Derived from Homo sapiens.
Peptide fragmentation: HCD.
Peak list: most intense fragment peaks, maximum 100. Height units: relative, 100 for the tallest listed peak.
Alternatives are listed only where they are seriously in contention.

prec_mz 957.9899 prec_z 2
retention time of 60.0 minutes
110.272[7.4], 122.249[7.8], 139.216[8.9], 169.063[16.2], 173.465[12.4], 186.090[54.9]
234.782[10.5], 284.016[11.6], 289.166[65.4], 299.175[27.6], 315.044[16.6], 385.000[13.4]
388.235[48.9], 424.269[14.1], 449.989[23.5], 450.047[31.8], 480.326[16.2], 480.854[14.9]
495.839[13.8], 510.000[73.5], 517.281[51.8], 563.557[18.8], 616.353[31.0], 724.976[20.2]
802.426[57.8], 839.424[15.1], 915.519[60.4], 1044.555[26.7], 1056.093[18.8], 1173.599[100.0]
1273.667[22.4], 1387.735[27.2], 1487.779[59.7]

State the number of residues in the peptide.
17 residues long.

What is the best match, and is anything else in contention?
ANLETNVEELWVEVGGR (99%)

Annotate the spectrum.
| m/z | ion |
|---|---|
| 169.06 | b2-NH3 |
| 186.09 | b2 |
| 289.17 | y3 |
| 299.18 | b3 |
| 388.24 | y4 |
| 517.28 | y5 |
| 616.35 | y6 |
| 802.43 | y7 |
| 915.52 | y8 |
| 1044.56 | y9 |
| 1173.60 | y10 |
| 1487.78 | y13 |

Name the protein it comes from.
Protein patched homolog 1 (PTCH1, Q13635), residues 119 to 135.